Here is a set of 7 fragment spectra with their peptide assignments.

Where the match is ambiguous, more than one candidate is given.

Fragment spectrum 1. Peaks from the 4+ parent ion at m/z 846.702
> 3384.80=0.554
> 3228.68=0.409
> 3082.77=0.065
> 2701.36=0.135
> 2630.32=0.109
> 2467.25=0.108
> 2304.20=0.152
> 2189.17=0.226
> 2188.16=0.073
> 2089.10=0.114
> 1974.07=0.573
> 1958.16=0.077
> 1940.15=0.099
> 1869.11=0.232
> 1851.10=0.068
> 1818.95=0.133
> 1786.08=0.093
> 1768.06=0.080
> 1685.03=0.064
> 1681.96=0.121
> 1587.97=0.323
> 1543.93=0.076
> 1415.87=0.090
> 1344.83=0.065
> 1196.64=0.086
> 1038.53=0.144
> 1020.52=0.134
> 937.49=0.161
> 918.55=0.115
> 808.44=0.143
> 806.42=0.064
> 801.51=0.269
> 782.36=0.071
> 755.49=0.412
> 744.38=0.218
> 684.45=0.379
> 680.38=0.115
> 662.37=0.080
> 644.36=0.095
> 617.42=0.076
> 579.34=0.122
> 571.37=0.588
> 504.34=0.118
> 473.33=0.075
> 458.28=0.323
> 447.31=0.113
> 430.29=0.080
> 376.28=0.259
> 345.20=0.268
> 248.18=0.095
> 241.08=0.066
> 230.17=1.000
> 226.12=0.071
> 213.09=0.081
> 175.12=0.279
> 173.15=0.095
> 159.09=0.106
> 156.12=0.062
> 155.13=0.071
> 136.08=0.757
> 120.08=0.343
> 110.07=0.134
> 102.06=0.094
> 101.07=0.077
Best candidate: (+229.16)-DLLIAYYDVDYEK(+229.16)NAK(+229.16)GSNYWR
How sure: 0.99
Peak annotations:
> 3384.80=0.554 (?)
> 3228.68=0.409 (?)
> 3082.77=0.065 (?)
> 2701.36=0.135 (?)
> 2630.32=0.109 (?)
> 2467.25=0.108 (?)
> 2304.20=0.152 (?)
> 2189.17=0.226 (?)
> 2188.16=0.073 (y14)
> 2089.10=0.114 (y13)
> 1974.07=0.573 (y12)
> 1958.16=0.077 (?)
> 1940.15=0.099 (?)
> 1869.11=0.232 (?)
> 1851.10=0.068 (?)
> 1818.95=0.133 (?)
> 1786.08=0.093 (?)
> 1768.06=0.080 (?)
> 1685.03=0.064 (?)
> 1681.96=0.121 (y10)
> 1587.97=0.323 (?)
> 1543.93=0.076 (?)
> 1415.87=0.090 (?)
> 1344.83=0.065 (?)
> 1196.64=0.086 (b8)
> 1038.53=0.144 (?)
> 1020.52=0.134 (?)
> 937.49=0.161 (?)
> 918.55=0.115 (b6)
> 808.44=0.143 (?)
> 806.42=0.064 (?)
> 801.51=0.269 (?)
> 782.36=0.071 (y6)
> 755.49=0.412 (b5)
> 744.38=0.218 (?)
> 684.45=0.379 (b4)
> 680.38=0.115 (?)
> 662.37=0.080 (?)
> 644.36=0.095 (?)
> 617.42=0.076 (?)
> 579.34=0.122 (?)
> 571.37=0.588 (b3)
> 504.34=0.118 (?)
> 473.33=0.075 (?)
> 458.28=0.323 (b2)
> 447.31=0.113 (?)
> 430.29=0.080 (a2)
> 376.28=0.259 (?)
> 345.20=0.268 (b1)
> 248.18=0.095 (?)
> 241.08=0.066 (?)
> 230.17=1.000 (tag ion)
> 226.12=0.071 (?)
> 213.09=0.081 (?)
> 175.12=0.279 (y1)
> 173.15=0.095 (?)
> 159.09=0.106 (Imm-W)
> 156.12=0.062 (?)
> 155.13=0.071 (?)
> 136.08=0.757 (Imm-Y)
> 120.08=0.343 (?)
> 110.07=0.134 (?)
> 102.06=0.094 (Imm-E)
> 101.07=0.077 (?)

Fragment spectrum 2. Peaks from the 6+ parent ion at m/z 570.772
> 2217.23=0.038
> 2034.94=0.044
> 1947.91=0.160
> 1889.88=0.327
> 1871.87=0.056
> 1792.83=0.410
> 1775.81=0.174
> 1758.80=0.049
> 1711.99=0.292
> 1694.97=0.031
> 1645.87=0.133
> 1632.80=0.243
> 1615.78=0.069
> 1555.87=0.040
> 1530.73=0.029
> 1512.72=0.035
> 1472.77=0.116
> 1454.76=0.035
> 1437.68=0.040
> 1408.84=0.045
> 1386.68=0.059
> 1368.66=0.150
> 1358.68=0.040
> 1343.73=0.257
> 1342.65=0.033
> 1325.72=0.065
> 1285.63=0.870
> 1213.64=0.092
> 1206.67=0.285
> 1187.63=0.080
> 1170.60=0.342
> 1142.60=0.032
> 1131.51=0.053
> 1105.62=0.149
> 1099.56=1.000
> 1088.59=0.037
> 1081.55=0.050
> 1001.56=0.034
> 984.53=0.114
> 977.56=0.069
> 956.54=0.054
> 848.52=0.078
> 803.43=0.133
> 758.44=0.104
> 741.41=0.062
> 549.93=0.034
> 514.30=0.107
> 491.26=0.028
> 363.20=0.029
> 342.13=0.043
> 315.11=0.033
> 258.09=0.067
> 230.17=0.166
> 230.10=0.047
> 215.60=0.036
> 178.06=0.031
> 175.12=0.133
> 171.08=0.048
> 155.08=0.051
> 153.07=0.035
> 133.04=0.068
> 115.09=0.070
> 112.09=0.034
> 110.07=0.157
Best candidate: (+229.16)-GDLSRPEDADTSGPC(+57.02)C(+57.02)EHTQEK(+229.16)QSTR
How sure: 0.99
Peak annotations:
> 2217.23=0.038 (?)
> 2034.94=0.044 (?)
> 1947.91=0.160 (?)
> 1889.88=0.327 (y13)
> 1871.87=0.056 (y13-H2O)
> 1792.83=0.410 (y12)
> 1775.81=0.174 (y12-NH3)
> 1758.80=0.049 (?)
> 1711.99=0.292 (?)
> 1694.97=0.031 (?)
> 1645.87=0.133 (?)
> 1632.80=0.243 (y11)
> 1615.78=0.069 (y11-NH3)
> 1555.87=0.040 (?)
> 1530.73=0.029 (b13)
> 1512.72=0.035 (b13-H2O)
> 1472.77=0.116 (y10)
> 1454.76=0.035 (y10-H2O)
> 1437.68=0.040 (?)
> 1408.84=0.045 (?)
> 1386.68=0.059 (b11)
> 1368.66=0.150 (b11-H2O)
> 1358.68=0.040 (a11)
> 1343.73=0.257 (y9)
> 1342.65=0.033 (?)
> 1325.72=0.065 (y9-H2O)
> 1285.63=0.870 (b10)
> 1213.64=0.092 (?)
> 1206.67=0.285 (y8)
> 1187.63=0.080 (?)
> 1170.60=0.342 (b9)
> 1142.60=0.032 (a9)
> 1131.51=0.053 (?)
> 1105.62=0.149 (y7)
> 1099.56=1.000 (b8)
> 1088.59=0.037 (y7-NH3)
> 1081.55=0.050 (b8-H2O)
> 1001.56=0.034 (?)
> 984.53=0.114 (b7)
> 977.56=0.069 (y6)
> 956.54=0.054 (a7)
> 848.52=0.078 (y5)
> 803.43=0.133 (?)
> 758.44=0.104 (b5)
> 741.41=0.062 (b5-NH3)
> 549.93=0.034 (?)
> 514.30=0.107 (?)
> 491.26=0.028 (y4)
> 363.20=0.029 (y3)
> 342.13=0.043 (int(PED))
> 315.11=0.033 (int(GPC(+57.02)))
> 258.09=0.067 (int(PC(+57.02)))
> 230.17=0.166 (tag ion)
> 230.10=0.047 (int(PC(+57.02)-CO))
> 215.60=0.036 (?)
> 178.06=0.031 (?)
> 175.12=0.133 (y1)
> 171.08=0.048 (?)
> 155.08=0.051 (int(GP))
> 153.07=0.035 (?)
> 133.04=0.068 (Imm-C(cam))
> 115.09=0.070 (?)
> 112.09=0.034 (Imm-R-NH3)
> 110.07=0.157 (Imm-H)

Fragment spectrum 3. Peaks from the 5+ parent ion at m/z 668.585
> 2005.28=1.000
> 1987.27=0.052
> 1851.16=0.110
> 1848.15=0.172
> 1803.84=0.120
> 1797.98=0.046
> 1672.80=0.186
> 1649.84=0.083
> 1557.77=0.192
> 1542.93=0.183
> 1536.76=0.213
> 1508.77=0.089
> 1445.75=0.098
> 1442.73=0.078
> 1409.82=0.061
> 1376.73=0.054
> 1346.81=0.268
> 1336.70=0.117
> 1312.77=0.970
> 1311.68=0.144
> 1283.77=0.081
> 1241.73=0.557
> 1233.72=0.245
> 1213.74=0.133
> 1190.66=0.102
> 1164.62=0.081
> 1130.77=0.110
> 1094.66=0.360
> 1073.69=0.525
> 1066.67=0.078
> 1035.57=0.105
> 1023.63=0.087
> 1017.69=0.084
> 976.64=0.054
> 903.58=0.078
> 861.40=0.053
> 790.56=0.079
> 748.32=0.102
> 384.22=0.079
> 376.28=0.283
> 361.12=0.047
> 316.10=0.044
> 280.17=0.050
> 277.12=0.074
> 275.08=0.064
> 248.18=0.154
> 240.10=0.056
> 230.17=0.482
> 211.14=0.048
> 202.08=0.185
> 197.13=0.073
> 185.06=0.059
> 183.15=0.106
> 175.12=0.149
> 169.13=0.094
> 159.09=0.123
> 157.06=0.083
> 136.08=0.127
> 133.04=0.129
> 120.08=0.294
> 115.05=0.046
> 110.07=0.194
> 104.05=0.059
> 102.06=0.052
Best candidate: (+229.16)-YK(+229.16)SVSAFAPIC(+57.02)NPVLC(+57.02)PWGK(+229.16)K(+229.16)
How sure: 0.99
Peak annotations:
> 2005.28=1.000 (?)
> 1987.27=0.052 (?)
> 1851.16=0.110 (?)
> 1848.15=0.172 (?)
> 1803.84=0.120 (?)
> 1797.98=0.046 (?)
> 1672.80=0.186 (?)
> 1649.84=0.083 (?)
> 1557.77=0.192 (?)
> 1542.93=0.183 (y9)
> 1536.76=0.213 (?)
> 1508.77=0.089 (?)
> 1445.75=0.098 (?)
> 1442.73=0.078 (?)
> 1409.82=0.061 (b9)
> 1376.73=0.054 (?)
> 1346.81=0.268 (y7)
> 1336.70=0.117 (?)
> 1312.77=0.970 (b8)
> 1311.68=0.144 (?)
> 1283.77=0.081 (?)
> 1241.73=0.557 (b7)
> 1233.72=0.245 (y6)
> 1213.74=0.133 (a7)
> 1190.66=0.102 (?)
> 1164.62=0.081 (?)
> 1130.77=0.110 (?)
> 1094.66=0.360 (b6)
> 1073.69=0.525 (y5)
> 1066.67=0.078 (a6)
> 1035.57=0.105 (?)
> 1023.63=0.087 (b5)
> 1017.69=0.084 (?)
> 976.64=0.054 (y4)
> 903.58=0.078 (?)
> 861.40=0.053 (?)
> 790.56=0.079 (y3)
> 748.32=0.102 (?)
> 384.22=0.079 (?)
> 376.28=0.283 (y1)
> 361.12=0.047 (?)
> 316.10=0.044 (?)
> 280.17=0.050 (?)
> 277.12=0.074 (?)
> 275.08=0.064 (int(C(+57.02)N))
> 248.18=0.154 (?)
> 240.10=0.056 (?)
> 230.17=0.482 (tag ion)
> 211.14=0.048 (int(PI))
> 202.08=0.185 (?)
> 197.13=0.073 (int(PV))
> 185.06=0.059 (?)
> 183.15=0.106 (int(PI-CO))
> 175.12=0.149 (?)
> 169.13=0.094 (int(PV-CO))
> 159.09=0.123 (Imm-W)
> 157.06=0.083 (?)
> 136.08=0.127 (Imm-Y)
> 133.04=0.129 (Imm-C(cam))
> 120.08=0.294 (Imm-F)
> 115.05=0.046 (?)
> 110.07=0.194 (?)
> 104.05=0.059 (?)
> 102.06=0.052 (?)

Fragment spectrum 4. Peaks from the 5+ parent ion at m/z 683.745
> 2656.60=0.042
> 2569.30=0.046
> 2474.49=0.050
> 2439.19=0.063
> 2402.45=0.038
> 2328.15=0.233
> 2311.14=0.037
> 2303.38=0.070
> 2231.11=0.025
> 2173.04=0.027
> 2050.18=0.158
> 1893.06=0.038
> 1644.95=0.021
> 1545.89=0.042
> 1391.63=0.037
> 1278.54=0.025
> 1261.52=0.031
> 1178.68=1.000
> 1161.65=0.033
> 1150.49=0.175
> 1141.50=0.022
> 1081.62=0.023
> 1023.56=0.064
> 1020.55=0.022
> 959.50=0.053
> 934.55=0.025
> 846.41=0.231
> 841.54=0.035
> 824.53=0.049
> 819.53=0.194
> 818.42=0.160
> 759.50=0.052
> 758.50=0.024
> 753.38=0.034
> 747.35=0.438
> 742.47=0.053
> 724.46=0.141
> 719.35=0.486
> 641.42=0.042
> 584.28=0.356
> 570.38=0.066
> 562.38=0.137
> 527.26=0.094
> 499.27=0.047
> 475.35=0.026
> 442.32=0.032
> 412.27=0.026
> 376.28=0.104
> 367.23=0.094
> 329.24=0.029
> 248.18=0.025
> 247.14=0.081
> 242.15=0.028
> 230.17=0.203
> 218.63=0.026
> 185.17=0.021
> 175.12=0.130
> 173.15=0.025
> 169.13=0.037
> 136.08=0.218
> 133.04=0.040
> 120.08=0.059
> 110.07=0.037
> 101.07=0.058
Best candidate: (+229.16)-HC(+57.02)GYVLQPSTMRDEAFDPFDK(+229.16)SSLR
How sure: 0.99
Peak annotations:
> 2656.60=0.042 (?)
> 2569.30=0.046 (y20)
> 2474.49=0.050 (?)
> 2439.19=0.063 (y19-NH3)
> 2402.45=0.038 (?)
> 2328.15=0.233 (y18)
> 2311.14=0.037 (y18-NH3)
> 2303.38=0.070 (?)
> 2231.11=0.025 (y17)
> 2173.04=0.027 (?)
> 2050.18=0.158 (?)
> 1893.06=0.038 (?)
> 1644.95=0.021 (?)
> 1545.89=0.042 (?)
> 1391.63=0.037 (?)
> 1278.54=0.025 (?)
> 1261.52=0.031 (?)
> 1178.68=1.000 (y8)
> 1161.65=0.033 (y8-NH3)
> 1150.49=0.175 (?)
> 1141.50=0.022 (?)
> 1081.62=0.023 (y7)
> 1023.56=0.064 (?)
> 1020.55=0.022 (?)
> 959.50=0.053 (b6)
> 934.55=0.025 (y6)
> 846.41=0.231 (b5)
> 841.54=0.035 (?)
> 824.53=0.049 (?)
> 819.53=0.194 (y5)
> 818.42=0.160 (a5)
> 759.50=0.052 (?)
> 758.50=0.024 (?)
> 753.38=0.034 (?)
> 747.35=0.438 (b4)
> 742.47=0.053 (?)
> 724.46=0.141 (?)
> 719.35=0.486 (a4)
> 641.42=0.042 (?)
> 584.28=0.356 (b3)
> 570.38=0.066 (?)
> 562.38=0.137 (?)
> 527.26=0.094 (b2)
> 499.27=0.047 (a2)
> 475.35=0.026 (?)
> 442.32=0.032 (?)
> 412.27=0.026 (?)
> 376.28=0.104 (?)
> 367.23=0.094 (b1)
> 329.24=0.029 (?)
> 248.18=0.025 (?)
> 247.14=0.081 (?)
> 242.15=0.028 (int(LQ))
> 230.17=0.203 (tag ion)
> 218.63=0.026 (?)
> 185.17=0.021 (?)
> 175.12=0.130 (y1)
> 173.15=0.025 (?)
> 169.13=0.037 (?)
> 136.08=0.218 (Imm-Y)
> 133.04=0.040 (Imm-C(cam))
> 120.08=0.059 (Imm-F)
> 110.07=0.037 (Imm-H)
> 101.07=0.058 (Imm-Q)

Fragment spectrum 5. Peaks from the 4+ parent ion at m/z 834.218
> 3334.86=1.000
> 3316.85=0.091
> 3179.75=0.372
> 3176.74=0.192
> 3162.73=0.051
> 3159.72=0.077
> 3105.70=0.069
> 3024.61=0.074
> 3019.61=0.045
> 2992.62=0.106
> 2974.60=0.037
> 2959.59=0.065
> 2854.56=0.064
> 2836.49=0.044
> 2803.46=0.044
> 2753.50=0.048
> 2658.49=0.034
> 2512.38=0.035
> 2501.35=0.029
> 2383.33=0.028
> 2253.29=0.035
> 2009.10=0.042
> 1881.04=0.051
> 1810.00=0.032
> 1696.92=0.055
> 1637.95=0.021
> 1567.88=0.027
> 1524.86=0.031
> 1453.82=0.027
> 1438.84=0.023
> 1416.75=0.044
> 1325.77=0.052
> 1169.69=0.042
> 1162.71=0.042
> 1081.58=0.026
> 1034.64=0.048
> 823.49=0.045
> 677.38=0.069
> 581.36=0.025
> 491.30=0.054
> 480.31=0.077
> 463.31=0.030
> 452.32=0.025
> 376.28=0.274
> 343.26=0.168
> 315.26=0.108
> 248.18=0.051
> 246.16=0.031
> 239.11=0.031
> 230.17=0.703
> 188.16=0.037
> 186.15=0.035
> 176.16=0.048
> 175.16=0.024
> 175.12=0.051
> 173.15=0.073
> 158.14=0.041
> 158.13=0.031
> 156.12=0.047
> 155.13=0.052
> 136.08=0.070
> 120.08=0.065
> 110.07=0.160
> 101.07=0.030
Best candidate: (+229.16)-LHTLEEEK(+229.16)EELAQYQK(+229.16)WDK(+229.16)
How sure: 0.99
Peak annotations:
> 3334.86=1.000 (?)
> 3316.85=0.091 (?)
> 3179.75=0.372 (?)
> 3176.74=0.192 (?)
> 3162.73=0.051 (?)
> 3159.72=0.077 (?)
> 3105.70=0.069 (?)
> 3024.61=0.074 (?)
> 3019.61=0.045 (?)
> 2992.62=0.106 (?)
> 2974.60=0.037 (y18-NH3)
> 2959.59=0.065 (?)
> 2854.56=0.064 (y17)
> 2836.49=0.044 (?)
> 2803.46=0.044 (?)
> 2753.50=0.048 (y16)
> 2658.49=0.034 (?)
> 2512.38=0.035 (?)
> 2501.35=0.029 (?)
> 2383.33=0.028 (?)
> 2253.29=0.035 (y12)
> 2009.10=0.042 (b13)
> 1881.04=0.051 (b12)
> 1810.00=0.032 (b11)
> 1696.92=0.055 (b10)
> 1637.95=0.021 (y9)
> 1567.88=0.027 (b9)
> 1524.86=0.031 (y8)
> 1453.82=0.027 (y7)
> 1438.84=0.023 (b8)
> 1416.75=0.044 (?)
> 1325.77=0.052 (y6)
> 1169.69=0.042 (?)
> 1162.71=0.042 (y5)
> 1081.58=0.026 (b7)
> 1034.64=0.048 (y4)
> 823.49=0.045 (b5)
> 677.38=0.069 (y3)
> 581.36=0.025 (b3)
> 491.30=0.054 (y2)
> 480.31=0.077 (b2)
> 463.31=0.030 (?)
> 452.32=0.025 (a2)
> 376.28=0.274 (y1)
> 343.26=0.168 (b1)
> 315.26=0.108 (a1)
> 248.18=0.051 (?)
> 246.16=0.031 (y2 2+)
> 239.11=0.031 (?)
> 230.17=0.703 (tag ion)
> 188.16=0.037 (?)
> 186.15=0.035 (?)
> 176.16=0.048 (?)
> 175.16=0.024 (?)
> 175.12=0.051 (?)
> 173.15=0.073 (?)
> 158.14=0.041 (?)
> 158.13=0.031 (?)
> 156.12=0.047 (?)
> 155.13=0.052 (?)
> 136.08=0.070 (Imm-Y)
> 120.08=0.065 (?)
> 110.07=0.160 (Imm-H)
> 101.07=0.030 (Imm-Q)

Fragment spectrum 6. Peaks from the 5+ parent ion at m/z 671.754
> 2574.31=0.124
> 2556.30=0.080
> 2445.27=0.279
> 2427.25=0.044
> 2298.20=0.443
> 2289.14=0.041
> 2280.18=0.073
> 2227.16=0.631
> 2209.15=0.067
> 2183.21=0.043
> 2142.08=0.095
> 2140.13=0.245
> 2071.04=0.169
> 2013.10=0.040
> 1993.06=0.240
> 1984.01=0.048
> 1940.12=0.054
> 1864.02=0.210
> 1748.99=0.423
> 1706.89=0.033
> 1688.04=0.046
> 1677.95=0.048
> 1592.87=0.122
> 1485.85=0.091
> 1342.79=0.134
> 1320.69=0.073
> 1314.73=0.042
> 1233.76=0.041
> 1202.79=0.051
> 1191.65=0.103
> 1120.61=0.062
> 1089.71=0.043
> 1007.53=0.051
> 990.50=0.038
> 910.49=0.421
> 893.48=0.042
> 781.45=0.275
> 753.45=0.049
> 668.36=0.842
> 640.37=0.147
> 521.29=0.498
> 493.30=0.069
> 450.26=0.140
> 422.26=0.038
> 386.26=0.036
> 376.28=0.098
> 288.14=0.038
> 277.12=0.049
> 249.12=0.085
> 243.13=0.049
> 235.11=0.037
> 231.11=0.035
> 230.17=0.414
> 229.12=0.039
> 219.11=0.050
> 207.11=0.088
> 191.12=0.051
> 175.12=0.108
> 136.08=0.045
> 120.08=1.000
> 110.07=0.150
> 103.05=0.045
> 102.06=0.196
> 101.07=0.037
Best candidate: (+229.16)-GYAFIEFASFEDAK(+229.16)EALNSC(+57.02)NK(+229.16)R
How sure: 0.99
Peak annotations:
> 2574.31=0.124 (y18)
> 2556.30=0.080 (y18-H2O)
> 2445.27=0.279 (y17)
> 2427.25=0.044 (y17-H2O)
> 2298.20=0.443 (y16)
> 2289.14=0.041 (?)
> 2280.18=0.073 (y16-H2O)
> 2227.16=0.631 (y15)
> 2209.15=0.067 (y15-H2O)
> 2183.21=0.043 (?)
> 2142.08=0.095 (?)
> 2140.13=0.245 (y14)
> 2071.04=0.169 (?)
> 2013.10=0.040 (?)
> 1993.06=0.240 (y13)
> 1984.01=0.048 (?)
> 1940.12=0.054 (?)
> 1864.02=0.210 (y12)
> 1748.99=0.423 (y11)
> 1706.89=0.033 (?)
> 1688.04=0.046 (?)
> 1677.95=0.048 (y10)
> 1592.87=0.122 (?)
> 1485.85=0.091 (?)
> 1342.79=0.134 (?)
> 1320.69=0.073 (y9)
> 1314.73=0.042 (?)
> 1233.76=0.041 (?)
> 1202.79=0.051 (?)
> 1191.65=0.103 (y8)
> 1120.61=0.062 (y7)
> 1089.71=0.043 (?)
> 1007.53=0.051 (y6)
> 990.50=0.038 (y6-NH3)
> 910.49=0.421 (b6)
> 893.48=0.042 (y5)
> 781.45=0.275 (b5)
> 753.45=0.049 (a5)
> 668.36=0.842 (b4)
> 640.37=0.147 (a4)
> 521.29=0.498 (b3)
> 493.30=0.069 (a3)
> 450.26=0.140 (b2)
> 422.26=0.038 (a2)
> 386.26=0.036 (?)
> 376.28=0.098 (?)
> 288.14=0.038 (?)
> 277.12=0.049 (int(EF))
> 249.12=0.085 (int(EF-CO))
> 243.13=0.049 (int(IE))
> 235.11=0.037 (int(YA))
> 231.11=0.035 (?)
> 230.17=0.414 (tag ion)
> 229.12=0.039 (?)
> 219.11=0.050 (int(AF))
> 207.11=0.088 (int(YA-CO))
> 191.12=0.051 (int(AF-CO))
> 175.12=0.108 (y1)
> 136.08=0.045 (Imm-Y)
> 120.08=1.000 (Imm-F)
> 110.07=0.150 (?)
> 103.05=0.045 (?)
> 102.06=0.196 (Imm-E)
> 101.07=0.037 (?)

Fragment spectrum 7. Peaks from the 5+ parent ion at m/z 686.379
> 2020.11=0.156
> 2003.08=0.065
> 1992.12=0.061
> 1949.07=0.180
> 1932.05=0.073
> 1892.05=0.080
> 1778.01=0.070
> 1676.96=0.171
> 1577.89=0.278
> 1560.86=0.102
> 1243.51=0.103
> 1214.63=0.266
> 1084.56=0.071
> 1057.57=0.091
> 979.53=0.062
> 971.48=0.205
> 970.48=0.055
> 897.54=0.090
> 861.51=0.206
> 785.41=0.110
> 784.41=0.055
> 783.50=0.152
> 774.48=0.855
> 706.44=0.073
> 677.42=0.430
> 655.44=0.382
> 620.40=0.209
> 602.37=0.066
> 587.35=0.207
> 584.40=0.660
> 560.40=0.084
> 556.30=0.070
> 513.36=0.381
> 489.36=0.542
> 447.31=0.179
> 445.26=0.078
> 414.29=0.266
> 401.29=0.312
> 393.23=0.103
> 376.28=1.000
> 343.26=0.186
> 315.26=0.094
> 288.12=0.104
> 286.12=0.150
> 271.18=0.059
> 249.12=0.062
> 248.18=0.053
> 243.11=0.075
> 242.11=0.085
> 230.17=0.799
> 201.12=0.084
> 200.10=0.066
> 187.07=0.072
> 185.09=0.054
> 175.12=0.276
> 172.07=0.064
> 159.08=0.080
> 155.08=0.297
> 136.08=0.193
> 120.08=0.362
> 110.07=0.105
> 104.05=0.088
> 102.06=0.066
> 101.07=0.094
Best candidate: (+229.16)-IAVAAQNC(+57.02)YK(+229.16)VTNGAFTGEISPGMIK(+229.16)
How sure: 0.99
Peak annotations:
> 2020.11=0.156 (b15)
> 2003.08=0.065 (b15-NH3)
> 1992.12=0.061 (a15)
> 1949.07=0.180 (b14)
> 1932.05=0.073 (b14-NH3)
> 1892.05=0.080 (b13)
> 1778.01=0.070 (b12)
> 1676.96=0.171 (b11)
> 1577.89=0.278 (b10)
> 1560.86=0.102 (b10-NH3)
> 1243.51=0.103 (?)
> 1214.63=0.266 (?)
> 1084.56=0.071 (?)
> 1057.57=0.091 (b8)
> 979.53=0.062 (?)
> 971.48=0.205 (?)
> 970.48=0.055 (?)
> 897.54=0.090 (b7)
> 861.51=0.206 (y6)
> 785.41=0.110 (?)
> 784.41=0.055 (?)
> 783.50=0.152 (b6)
> 774.48=0.855 (y5)
> 706.44=0.073 (?)
> 677.42=0.430 (y4)
> 655.44=0.382 (b5)
> 620.40=0.209 (y3)
> 602.37=0.066 (?)
> 587.35=0.207 (?)
> 584.40=0.660 (b4)
> 560.40=0.084 (?)
> 556.30=0.070 (?)
> 513.36=0.381 (b3)
> 489.36=0.542 (y2)
> 447.31=0.179 (?)
> 445.26=0.078 (?)
> 414.29=0.266 (b2)
> 401.29=0.312 (?)
> 393.23=0.103 (?)
> 376.28=1.000 (y1)
> 343.26=0.186 (b1)
> 315.26=0.094 (a1)
> 288.12=0.104 (int(TGE))
> 286.12=0.150 (int(PGM))
> 271.18=0.059 (?)
> 249.12=0.062 (int(FT))
> 248.18=0.053 (?)
> 243.11=0.075 (int(QN))
> 242.11=0.085 (int(SPG))
> 230.17=0.799 (tag ion)
> 201.12=0.084 (int(VT))
> 200.10=0.066 (int(AQ))
> 187.07=0.072 (int(GE))
> 185.09=0.054 (int(SP))
> 175.12=0.276 (?)
> 172.07=0.064 (int(NG))
> 159.08=0.080 (int(TG))
> 155.08=0.297 (int(PG))
> 136.08=0.193 (Imm-Y)
> 120.08=0.362 (Imm-F)
> 110.07=0.105 (?)
> 104.05=0.088 (Imm-M)
> 102.06=0.066 (Imm-E)
> 101.07=0.094 (Imm-Q)

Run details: The origin of the sample is Homo sapiens. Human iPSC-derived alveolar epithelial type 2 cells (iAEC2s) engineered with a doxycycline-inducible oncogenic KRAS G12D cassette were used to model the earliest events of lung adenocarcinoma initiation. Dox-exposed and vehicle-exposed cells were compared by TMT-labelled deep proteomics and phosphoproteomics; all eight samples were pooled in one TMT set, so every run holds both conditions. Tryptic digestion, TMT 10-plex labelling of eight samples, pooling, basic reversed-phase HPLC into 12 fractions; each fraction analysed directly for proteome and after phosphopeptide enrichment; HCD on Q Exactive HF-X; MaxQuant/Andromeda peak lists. The proteins had been digested by trypsin. Run on Q Exactive HF-X. Where isotope peaks gave a fragment's charge, it was converted to its singly charged m/z.